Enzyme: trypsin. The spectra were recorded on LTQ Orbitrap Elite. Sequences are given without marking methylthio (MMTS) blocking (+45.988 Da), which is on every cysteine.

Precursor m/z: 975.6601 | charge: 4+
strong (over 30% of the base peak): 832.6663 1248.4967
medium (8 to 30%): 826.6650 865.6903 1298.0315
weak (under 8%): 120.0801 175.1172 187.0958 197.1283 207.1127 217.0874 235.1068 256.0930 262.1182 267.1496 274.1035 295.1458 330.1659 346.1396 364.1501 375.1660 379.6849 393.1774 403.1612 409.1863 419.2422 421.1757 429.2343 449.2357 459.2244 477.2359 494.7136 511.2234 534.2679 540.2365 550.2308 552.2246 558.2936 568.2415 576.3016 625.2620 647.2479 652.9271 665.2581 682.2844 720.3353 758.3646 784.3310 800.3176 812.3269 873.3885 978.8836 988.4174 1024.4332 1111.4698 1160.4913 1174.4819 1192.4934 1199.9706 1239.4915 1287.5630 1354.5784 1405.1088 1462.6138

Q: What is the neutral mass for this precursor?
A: From (m/z − 1.00728) × 4 we get 3898.611 Da.

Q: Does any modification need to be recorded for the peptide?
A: None.

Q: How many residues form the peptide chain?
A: Peptide length = 33 residues.

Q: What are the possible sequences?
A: ADSFFNFFDTIVPPTEDHKNEDDDDDDSHDLMR - 99%

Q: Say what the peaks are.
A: 175.1172 (y1+), 419.2422 (y3+), 534.2679 (y4+), 758.3646 (y6+), 379.6849 (y6++), 873.3885 (y7+), 988.4174 (y8+), 494.7136 (y8++), 552.2246 (y9++), 978.8836 (y16++), 652.9271 (y16+++), 1199.9706 (y20++), 800.3176 (y20+++), 1248.4967 (y21++), 832.6663 (y21+++), 1298.0315 (y22++), 865.6903 (y22+++), 1354.5784 (y23++), 1405.1088 (y24++), 1462.6138 (y25++), 1024.4332 (y26+++), 1111.4698 (y28+++), 1160.4913 (y29+++), 274.1035 (b3+), 421.1757 (b4+), 568.2415 (b5+), 682.2844 (b6+), 1192.4934 (b10+), 1239.4915 (y21-H2O++), 256.0930 (b3-H2O+), 403.1612 (b4-H2O+), 550.2308 (b5-H2O+), 665.2581 (b6-NH3+), 812.3269 (b7-NH3+), 1174.4819 (b10-H2O+), 1287.5630 (b11-H2O+), 393.1774 (a4+), 197.1283 (int. VP), 207.1127 (int. SF-CO), 235.1068 (int. SF), 262.1182 (int. FN), 267.1496 (int. FF-CO), 295.1458 (int. FF), 330.1659 (int. DTI), 346.1396 (int. FDT-H2O), 364.1501 (int. FDT), 409.1863 (int. FFN), 429.2343 (int. DTIV), 477.2359 (int. FDTI), 120.0801 (immonium F)